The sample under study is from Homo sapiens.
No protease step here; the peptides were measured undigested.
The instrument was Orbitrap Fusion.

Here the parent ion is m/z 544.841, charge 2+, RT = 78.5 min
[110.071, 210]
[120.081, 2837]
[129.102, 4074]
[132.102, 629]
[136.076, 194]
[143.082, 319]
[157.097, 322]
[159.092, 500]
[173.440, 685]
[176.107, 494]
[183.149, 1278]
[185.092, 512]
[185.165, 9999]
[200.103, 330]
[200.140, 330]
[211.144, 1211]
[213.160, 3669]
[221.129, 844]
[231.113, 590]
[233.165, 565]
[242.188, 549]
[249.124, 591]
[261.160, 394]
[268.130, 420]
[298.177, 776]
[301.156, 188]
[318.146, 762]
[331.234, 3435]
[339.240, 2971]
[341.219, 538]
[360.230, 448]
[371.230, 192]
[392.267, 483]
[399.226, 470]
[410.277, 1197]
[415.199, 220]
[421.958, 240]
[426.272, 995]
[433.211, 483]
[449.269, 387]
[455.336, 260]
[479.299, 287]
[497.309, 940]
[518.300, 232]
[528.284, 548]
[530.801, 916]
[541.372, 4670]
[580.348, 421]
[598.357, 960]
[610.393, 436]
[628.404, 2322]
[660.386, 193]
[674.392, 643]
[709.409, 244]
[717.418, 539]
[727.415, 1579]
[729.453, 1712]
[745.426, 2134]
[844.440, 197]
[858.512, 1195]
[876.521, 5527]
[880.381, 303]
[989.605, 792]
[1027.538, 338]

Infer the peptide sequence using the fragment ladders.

The precursor is at m/z 544.841, its charge is 2+, and its neutral mass is 1087.667 Da.

We read the y series from the C-terminus, starting from water plus a proton (19.018):
y1 132.102: +113.084 = L/I
y3 331.234: +199.132 = a gap that could be A + K
y5 541.372: +210.138 = a gap that could be L/I + P
y6 628.404: +87.032 = S
y7 729.453: +101.049 = T
y8 876.521: +147.068 = F
y9 989.605: +113.084 = L/I
Spacing between the final y ion and MH+: 99.07 = V

b ladder, starting at 1.007 for a proton, read from the N-terminus:
b2 213.160: +212.153 = a gap that could be L/I + V
b3 360.230: +147.070 = F

Putting the steps together: VLFTS[210.138][199.132]L. This is not a full sequence. Mass does not tell L from I, so L stands for either.

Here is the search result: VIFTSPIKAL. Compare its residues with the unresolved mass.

PI weighs 210.137, for the gap of 210.138.
KA weighs 199.132, for the gap of 199.132.
The peptide's calculated mass is 1087.664 Da.

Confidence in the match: confident, 99%
Peak annotations:
  120.081 F immonium
  132.102 y1
  157.097 SP-CO internal
  183.149 PI-CO internal
  185.092 SP internal
  185.165 a2
  200.140 KA internal
  211.144 PI internal
  213.160 b2
  221.129 FT-CO internal
  231.113 FT-H2O internal
  233.165 IF-CO internal
  242.188 IK internal
  249.124 FT internal
  261.160 IF internal
  298.177 SPI internal
  331.234 y3
  339.240 PIK internal
  360.230 b3
  399.226 TSPI internal
  410.277 PIKA internal
  426.272 SPIK internal
  433.211 FTSP internal
  541.372 y5
  610.393 y6-H2O
  628.404 y6
  729.453 y7
  858.512 y8-H2O
  876.521 y8
  989.605 y9